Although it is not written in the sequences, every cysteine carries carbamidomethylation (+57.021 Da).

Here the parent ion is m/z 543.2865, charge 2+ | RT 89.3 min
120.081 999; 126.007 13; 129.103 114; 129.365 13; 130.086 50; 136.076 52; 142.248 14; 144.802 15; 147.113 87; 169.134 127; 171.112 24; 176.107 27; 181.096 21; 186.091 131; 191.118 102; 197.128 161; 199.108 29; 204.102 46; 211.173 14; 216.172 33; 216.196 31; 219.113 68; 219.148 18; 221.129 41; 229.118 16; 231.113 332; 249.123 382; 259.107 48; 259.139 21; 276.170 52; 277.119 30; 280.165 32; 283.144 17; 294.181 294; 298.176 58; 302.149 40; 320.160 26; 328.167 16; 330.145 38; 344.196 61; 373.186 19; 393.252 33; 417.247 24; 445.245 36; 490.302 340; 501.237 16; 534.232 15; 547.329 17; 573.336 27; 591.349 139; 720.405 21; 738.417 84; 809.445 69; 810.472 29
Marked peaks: y1 = 147.113, y2 = 294.181, y3 = 393.252, y4 = 490.302, y5 = 591.349, y6 = 738.417, b2 = 277.119, y1-H2O = 129.103, y1-NH3 = 130.086, y2-H2O = 276.170, y5-H2O = 573.336, y6-H2O = 720.405, b2-H2O = 259.107, b3-H2O = 330.145, a2 = 249.123, a3 = 320.160, PV-CO internal = 169.134, TP-CO internal = 171.112, TP-H2O internal = 181.096, FA-CO internal = 191.118, PV internal = 197.128, TP internal = 199.108, FA internal = 219.113, TPV-H2O internal = 280.165, TPV internal = 298.176, PVF internal = 344.196, FTPV internal = 445.245, Imm-F = 120.081
Peptide matches:
  EFAFTPVFK - 0.99
PTMs: none | Chemical formula: C55H76N10O13 | Theoretical neutral mass: 1084.5593 Da | Cleavages seen: 7 of 8 | Source protein: Nephrocystin 3-like N-terminal domain-containing protein (KXV57_000471, A0A9P8N8D5) | Residues: 653-661 | Taxon: Aspergillus fumigatus | Order not shown by the fragments: E1-F2

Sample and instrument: This sample is of Aspergillus fumigatus CEA10 origin. The sample: strain: CEA10; extract: SDS buffer extract. Cleaved with trypsin. Instrument for these spectra: Q Exactive HF.